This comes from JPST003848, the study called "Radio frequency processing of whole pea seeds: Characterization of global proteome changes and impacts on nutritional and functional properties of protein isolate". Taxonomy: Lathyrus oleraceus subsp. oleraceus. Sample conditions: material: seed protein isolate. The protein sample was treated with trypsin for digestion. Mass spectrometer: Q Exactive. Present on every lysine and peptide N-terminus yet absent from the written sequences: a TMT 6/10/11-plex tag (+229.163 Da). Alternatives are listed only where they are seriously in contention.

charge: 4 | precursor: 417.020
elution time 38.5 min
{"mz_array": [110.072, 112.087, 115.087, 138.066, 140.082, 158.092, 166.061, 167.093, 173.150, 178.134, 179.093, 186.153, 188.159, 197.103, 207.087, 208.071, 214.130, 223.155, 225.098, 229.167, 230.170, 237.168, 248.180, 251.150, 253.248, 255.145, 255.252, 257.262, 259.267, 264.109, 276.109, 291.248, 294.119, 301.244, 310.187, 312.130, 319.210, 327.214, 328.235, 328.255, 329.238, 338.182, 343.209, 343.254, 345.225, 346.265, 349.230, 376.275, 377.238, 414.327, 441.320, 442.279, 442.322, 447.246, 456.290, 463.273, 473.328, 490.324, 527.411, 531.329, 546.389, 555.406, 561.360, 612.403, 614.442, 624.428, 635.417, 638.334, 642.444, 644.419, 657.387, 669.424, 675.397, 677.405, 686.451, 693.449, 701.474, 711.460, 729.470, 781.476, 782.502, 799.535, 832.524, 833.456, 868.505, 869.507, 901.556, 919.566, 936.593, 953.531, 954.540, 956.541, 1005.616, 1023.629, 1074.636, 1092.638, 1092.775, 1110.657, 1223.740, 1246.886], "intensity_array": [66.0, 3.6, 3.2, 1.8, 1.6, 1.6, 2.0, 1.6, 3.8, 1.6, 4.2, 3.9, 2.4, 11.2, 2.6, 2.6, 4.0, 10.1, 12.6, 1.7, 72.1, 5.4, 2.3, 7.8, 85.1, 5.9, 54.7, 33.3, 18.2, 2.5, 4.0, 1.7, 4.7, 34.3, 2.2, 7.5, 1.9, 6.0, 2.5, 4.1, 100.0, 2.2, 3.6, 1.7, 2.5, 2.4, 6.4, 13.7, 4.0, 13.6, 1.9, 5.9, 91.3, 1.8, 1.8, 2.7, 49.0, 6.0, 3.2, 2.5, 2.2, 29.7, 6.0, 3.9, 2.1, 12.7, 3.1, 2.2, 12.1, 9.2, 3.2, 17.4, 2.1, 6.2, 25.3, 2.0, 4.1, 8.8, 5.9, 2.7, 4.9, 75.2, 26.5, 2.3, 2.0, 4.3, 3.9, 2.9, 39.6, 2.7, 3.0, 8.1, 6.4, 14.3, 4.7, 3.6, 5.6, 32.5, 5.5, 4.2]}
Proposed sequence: VILSSHLGRPK
ID confidence: secure, 99%
Mods: only the fixed ones; Chemical formula: C70[13C]8H135N19[15N]2O18; Backbone bonds with an ion: 9 of 10; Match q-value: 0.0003; Precursor neutral mass: 1664.051 Da; Residues the ladder does not order: G8-R9
Peak labels:
ion	m/z
immonium H	110.072
immonium R-17	112.087
int(SH-28)	197.103
int(SH-18)	207.087
int(GR)	214.130
int(HL-28)	223.155
int(SH)	225.098
whole tag	230.170
y2(2+)	237.168
int(HL)	251.150
int(SSH-18)	294.119
a1	301.244
int(SSH)	312.130
int(LGR)	327.214
b1	329.238
int(SHL)	338.182
y1	376.275
a2	414.327
b2	442.322
y2	473.328
a3	527.411
b3	555.406
y3-17	612.403
a4	614.442
b4-18	624.428
b4	642.444
y4-17	669.424
y4	686.451
a5	701.474
b5-18	711.460
b5	729.470
y5-17	782.502
y5	799.535
y6-17	919.566
y6	936.593
y7-18	1005.616
y7	1023.629
y8-18	1092.638
y8	1110.657
y9	1223.740